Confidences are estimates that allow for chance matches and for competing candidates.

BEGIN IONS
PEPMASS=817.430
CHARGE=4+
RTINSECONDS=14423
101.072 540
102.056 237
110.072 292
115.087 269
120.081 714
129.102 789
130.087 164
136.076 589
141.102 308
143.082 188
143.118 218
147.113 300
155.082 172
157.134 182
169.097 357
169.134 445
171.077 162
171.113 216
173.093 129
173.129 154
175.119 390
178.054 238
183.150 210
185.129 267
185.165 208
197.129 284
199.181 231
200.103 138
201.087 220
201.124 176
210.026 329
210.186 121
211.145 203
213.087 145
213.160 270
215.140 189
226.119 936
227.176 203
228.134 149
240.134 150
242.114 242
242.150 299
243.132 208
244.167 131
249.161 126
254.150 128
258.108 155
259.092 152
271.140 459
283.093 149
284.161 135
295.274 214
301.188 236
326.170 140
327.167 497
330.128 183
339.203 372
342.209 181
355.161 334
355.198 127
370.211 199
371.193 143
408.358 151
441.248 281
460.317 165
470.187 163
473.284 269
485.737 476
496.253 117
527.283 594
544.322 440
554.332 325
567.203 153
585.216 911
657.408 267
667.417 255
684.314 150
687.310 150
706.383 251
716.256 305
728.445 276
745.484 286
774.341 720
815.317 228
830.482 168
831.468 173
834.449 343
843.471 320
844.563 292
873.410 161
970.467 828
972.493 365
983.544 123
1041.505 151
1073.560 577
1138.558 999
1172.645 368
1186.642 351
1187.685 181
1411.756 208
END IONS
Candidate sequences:
#1 AAQVALLYLQELAEELSTALPAPVSC(+57.02)PEGPK as its M+1 isotope [0.80]
#2 AAQVALLYLQ(+0.98)ELAEELSTALPAPVSC(+57.02)PEGPK [0.10]
Species: Homo sapiens
Explained peaks under the best match: [(101.072, "Imm-Q"), (102.056, "Imm-E"), (115.087, "a2"), (129.102, "y1-H2O"), (130.087, "y1-NH3"), (136.076, "Imm-Y"), (143.082, "b2"), (147.113, "y1"), (244.167, "y2"), (271.140, "b3"), (284.161, "y3-NH3"), (301.188, "y3"), (330.128, "internal-AEE"), (355.198, "internal-APVS"), (370.211, "b4"), (371.193, "internal-LQE"), (441.248, "b5"), (485.737, "y9²⁺"), (527.283, "y5"), (554.332, "b6"), (667.417, "b7"), (687.310, "y6"), (774.341, "y7"), (830.482, "b8"), (873.410, "y8"), (970.467, "y9"), (1041.505, "y10"), (1138.558, "y11")]

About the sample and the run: Sample: Homo sapiens. Protease: trypsin. The method of fragmentation was HCD.